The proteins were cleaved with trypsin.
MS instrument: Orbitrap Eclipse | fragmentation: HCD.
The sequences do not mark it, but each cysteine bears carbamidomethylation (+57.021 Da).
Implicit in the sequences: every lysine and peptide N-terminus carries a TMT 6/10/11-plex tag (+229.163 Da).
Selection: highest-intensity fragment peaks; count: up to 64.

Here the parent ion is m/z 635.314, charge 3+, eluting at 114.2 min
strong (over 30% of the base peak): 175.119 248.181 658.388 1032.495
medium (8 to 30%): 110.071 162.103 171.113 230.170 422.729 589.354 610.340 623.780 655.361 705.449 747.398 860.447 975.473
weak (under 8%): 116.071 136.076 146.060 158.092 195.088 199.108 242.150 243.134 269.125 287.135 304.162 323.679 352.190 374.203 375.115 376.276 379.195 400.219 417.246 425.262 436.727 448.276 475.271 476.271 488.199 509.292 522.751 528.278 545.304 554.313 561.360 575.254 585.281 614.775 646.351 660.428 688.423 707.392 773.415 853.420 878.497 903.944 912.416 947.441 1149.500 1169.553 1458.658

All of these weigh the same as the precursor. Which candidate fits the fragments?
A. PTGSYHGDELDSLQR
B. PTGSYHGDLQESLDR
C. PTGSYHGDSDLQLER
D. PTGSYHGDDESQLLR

C, which is PTGSYHGDSDLQLER.

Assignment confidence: 99%
Peak labels:
- immonium H, 110.071
- immonium Y, 136.076
- y1-NH3, 158.092
- y1, 175.119
- int(HG), 195.088
- tag ion, 230.170
- int(LQ), 242.150
- int(LE), 243.134
- y2-NH3, 287.135
- y2, 304.162
- int(GDSD), 375.115
- y3-NH3, 400.219
- y3, 417.246
- b6++, 436.727
- b8++, 522.751
- y4-NH3, 528.278
- y4, 545.304
- b4-H2O, 554.313
- y10++, 585.281
- b10-H2O++, 614.775
- b10++, 623.780
- y5, 658.388
- y6, 773.415
- y7, 860.447
- y8, 975.473
- y9, 1032.495
- y10, 1169.553
- y13-H2O, 1458.658